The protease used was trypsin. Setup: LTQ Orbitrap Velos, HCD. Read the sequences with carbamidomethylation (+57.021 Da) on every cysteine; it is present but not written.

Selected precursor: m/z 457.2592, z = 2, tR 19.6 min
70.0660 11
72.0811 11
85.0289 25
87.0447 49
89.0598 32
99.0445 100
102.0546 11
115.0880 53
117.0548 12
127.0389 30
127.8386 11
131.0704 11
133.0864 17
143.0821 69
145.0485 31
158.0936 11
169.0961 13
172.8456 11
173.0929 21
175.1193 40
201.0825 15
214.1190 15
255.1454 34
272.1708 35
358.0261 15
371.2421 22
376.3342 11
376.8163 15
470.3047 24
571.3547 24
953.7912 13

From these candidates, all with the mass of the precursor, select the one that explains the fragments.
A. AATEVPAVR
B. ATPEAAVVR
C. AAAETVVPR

C - AAAETVVPR.

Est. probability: 99%
Identified fragments: 175.1193 -> y1, 272.1708 -> y2, 371.2421 -> y3, 470.3047 -> y4, 571.3547 -> y5, 143.0821 -> b2, 214.1190 -> b3, 158.0936 -> y1-NH3, 255.1454 -> y2-NH3, 115.0880 -> a2, 70.0660 -> imm P, 72.0811 -> imm V, 102.0546 -> imm E